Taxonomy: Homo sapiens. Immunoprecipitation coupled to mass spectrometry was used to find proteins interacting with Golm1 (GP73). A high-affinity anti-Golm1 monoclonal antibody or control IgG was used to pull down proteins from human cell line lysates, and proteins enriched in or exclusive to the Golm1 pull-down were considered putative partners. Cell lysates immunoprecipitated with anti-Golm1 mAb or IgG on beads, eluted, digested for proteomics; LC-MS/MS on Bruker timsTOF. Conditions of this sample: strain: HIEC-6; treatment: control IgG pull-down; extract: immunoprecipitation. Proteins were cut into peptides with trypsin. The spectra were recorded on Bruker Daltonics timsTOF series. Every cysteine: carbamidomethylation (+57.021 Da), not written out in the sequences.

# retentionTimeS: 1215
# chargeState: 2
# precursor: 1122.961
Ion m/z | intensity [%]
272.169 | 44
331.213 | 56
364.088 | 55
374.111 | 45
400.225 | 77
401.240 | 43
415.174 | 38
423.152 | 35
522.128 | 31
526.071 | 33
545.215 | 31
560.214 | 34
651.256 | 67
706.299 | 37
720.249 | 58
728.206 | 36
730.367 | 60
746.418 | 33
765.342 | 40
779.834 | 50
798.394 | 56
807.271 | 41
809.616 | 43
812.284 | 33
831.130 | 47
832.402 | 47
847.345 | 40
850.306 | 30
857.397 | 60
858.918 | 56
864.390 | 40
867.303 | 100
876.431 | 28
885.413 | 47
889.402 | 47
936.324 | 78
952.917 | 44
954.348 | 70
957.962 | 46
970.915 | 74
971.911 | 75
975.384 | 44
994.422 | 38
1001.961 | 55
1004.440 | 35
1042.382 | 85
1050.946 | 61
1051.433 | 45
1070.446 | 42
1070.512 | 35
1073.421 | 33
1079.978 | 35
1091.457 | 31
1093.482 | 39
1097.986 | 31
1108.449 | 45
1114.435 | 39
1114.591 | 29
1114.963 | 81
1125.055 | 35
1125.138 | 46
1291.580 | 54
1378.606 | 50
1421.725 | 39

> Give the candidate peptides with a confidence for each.
GSCCGPTFSSLSCGGGCLQPR
ID confidence: 0.99

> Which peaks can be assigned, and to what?
ion	m/z
y2	272.169
y3	400.225
b7	720.249
y6	730.367
b8	867.303
b9-H2O	936.324
b9	954.348
y18²⁺	970.915
y9	1004.440
y19²⁺	1050.946
y10	1091.457
precursor-NH3²⁺	1114.435
y12	1291.580
y13	1378.606